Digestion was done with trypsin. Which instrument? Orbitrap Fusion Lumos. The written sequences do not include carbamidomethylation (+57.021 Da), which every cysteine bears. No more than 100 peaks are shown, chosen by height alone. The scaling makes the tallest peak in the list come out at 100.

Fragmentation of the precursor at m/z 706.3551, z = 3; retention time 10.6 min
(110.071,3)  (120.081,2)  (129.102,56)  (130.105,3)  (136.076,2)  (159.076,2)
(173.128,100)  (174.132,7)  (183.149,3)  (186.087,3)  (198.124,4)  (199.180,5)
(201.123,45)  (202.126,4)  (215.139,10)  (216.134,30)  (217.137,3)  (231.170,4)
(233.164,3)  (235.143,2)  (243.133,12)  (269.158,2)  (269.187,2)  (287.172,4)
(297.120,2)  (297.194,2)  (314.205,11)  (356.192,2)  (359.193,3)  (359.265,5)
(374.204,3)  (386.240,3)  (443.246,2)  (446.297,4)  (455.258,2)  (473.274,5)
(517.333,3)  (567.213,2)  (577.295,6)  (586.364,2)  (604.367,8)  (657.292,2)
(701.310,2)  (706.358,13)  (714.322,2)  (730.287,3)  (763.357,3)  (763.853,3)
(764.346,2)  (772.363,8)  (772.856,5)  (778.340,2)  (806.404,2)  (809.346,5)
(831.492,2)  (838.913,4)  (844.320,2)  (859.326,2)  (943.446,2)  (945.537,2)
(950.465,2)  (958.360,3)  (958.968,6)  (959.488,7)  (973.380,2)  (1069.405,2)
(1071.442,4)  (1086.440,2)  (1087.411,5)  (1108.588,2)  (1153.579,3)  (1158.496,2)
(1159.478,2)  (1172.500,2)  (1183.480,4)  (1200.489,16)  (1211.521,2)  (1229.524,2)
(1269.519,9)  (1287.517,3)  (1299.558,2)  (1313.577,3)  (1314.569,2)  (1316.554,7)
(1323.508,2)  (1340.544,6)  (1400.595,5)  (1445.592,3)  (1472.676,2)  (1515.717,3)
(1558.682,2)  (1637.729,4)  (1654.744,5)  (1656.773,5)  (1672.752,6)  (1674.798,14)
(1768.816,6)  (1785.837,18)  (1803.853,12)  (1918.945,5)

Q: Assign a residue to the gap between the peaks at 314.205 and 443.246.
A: Observed 129.041, residue mass 129.043, matched to glutamate (E).

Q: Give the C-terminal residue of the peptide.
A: Leucine or isoleucine (L/I)

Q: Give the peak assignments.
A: 173.13 a2; 201.12 b2; 216.13 int(SK); 1785.84 y16-H2O; 1674.80 y15; 706.36 precursor+++; 243.13 int(LE); 1803.85 y16; 314.21 b3; 215.14 y4-NH3++; 1269.52 b11-NH3; 604.37 y6; 174.13 a2 13C; 958.97 y17++; 473.27 y9++; 1654.74 b15-NH3; 1656.77 y15-H2O; 359.27 y3; 1400.60 b12; 287.17 int(ASK); 446.30 y4; 198.12 int(SK-H2O); 202.13 b2 13C; 231.17 y2; 359.19 int(LSAS); 386.24 int(ASKV); 517.33 y5; 110.07 imm. H; 374.20 int(SASK); 186.09 int(GQ); 217.14 int(SK) 13C; 945.54 y9; 159.08 int(SA); 136.08 imm. Y; 269.16 int(ASK-H2O); 1108.59 y10; 950.47 y17-NH3++; 1472.68 y13-NH3; 443.25 b4; 1172.50 b10; 586.36 y6-H2O; 831.49 y8

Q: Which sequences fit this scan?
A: SLLEGQEDHYNNLSASKVL [high]

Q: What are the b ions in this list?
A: b2, b3, b4, b10 and b12.

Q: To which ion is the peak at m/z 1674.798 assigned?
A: Identity of m/z 1674.798: y15 - the last 15 residues (GQEDHYNNLSASKVL), charge 1+.

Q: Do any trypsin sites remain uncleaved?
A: 1 altogether: after K17.